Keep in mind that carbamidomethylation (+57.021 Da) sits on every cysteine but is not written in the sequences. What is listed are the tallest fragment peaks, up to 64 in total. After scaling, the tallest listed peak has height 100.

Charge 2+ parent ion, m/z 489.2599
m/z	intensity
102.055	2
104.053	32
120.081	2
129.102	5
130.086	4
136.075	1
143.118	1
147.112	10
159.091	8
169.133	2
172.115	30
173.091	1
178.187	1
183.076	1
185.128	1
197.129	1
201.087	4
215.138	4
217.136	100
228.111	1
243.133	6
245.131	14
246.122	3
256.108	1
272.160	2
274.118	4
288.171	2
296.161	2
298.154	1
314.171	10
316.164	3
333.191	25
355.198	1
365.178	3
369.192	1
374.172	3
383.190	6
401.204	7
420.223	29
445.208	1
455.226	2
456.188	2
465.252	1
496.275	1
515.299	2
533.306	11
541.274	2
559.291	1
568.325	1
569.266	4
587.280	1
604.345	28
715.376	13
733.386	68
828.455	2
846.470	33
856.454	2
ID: MLEALSWK (very strong, 99%)
Error: +0.1 ppm
Share of listed intensity explained: 86%
Bonds covered: 7 of 7
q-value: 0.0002
Order taken from the database: none
Fragment assignments:
102.055	2	E immonium
104.053	32	M immonium
120.081	2	n/a
129.102	5	y1-H2O
130.086	4	y1-NH3
136.075	1	n/a
143.118	1	n/a
147.112	10	y1
159.091	8	W immonium
169.133	2	n/a
172.115	30	n/a
173.091	1	int(EA-CO)
178.187	1	n/a
183.076	1	int(EA-H2O)
185.128	1	int(AL)
197.129	1	n/a
201.087	4	int(EA)
215.138	4	int(LE-CO)
217.136	100	a2
228.111	1	n/a
243.133	6	int(LE)
245.131	14	b2
246.122	3	int(SW-CO)
256.108	1	int(SW-H2O)
272.160	2	int(ALS)
274.118	4	int(SW)
288.171	2	n/a
296.161	2	int(LEA-H2O)
298.154	1	n/a
314.171	10	int(LEA)
316.164	3	y2-NH3
333.191	25	y2
355.198	1	n/a
365.178	3	n/a
369.192	1	n/a
374.172	3	b3
383.190	6	n/a
401.204	7	int(EALS)
420.223	29	y3
445.208	1	b4
455.226	2	n/a
456.188	2	n/a
465.252	1	n/a
496.275	1	n/a
515.299	2	y4-H2O
533.306	11	y4
541.274	2	n/a
559.291	1	n/a
568.325	1	n/a
569.266	4	n/a
587.280	1	n/a
604.345	28	y5
715.376	13	y6-H2O
733.386	68	y6
828.455	2	y7-H2O
846.470	33	y7
856.454	2	n/a

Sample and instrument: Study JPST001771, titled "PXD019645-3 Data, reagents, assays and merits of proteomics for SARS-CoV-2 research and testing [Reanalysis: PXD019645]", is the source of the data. Sample details: material: cells. The peptides come from proteins digested with trypsin. Run on Orbitrap Fusion Lumos.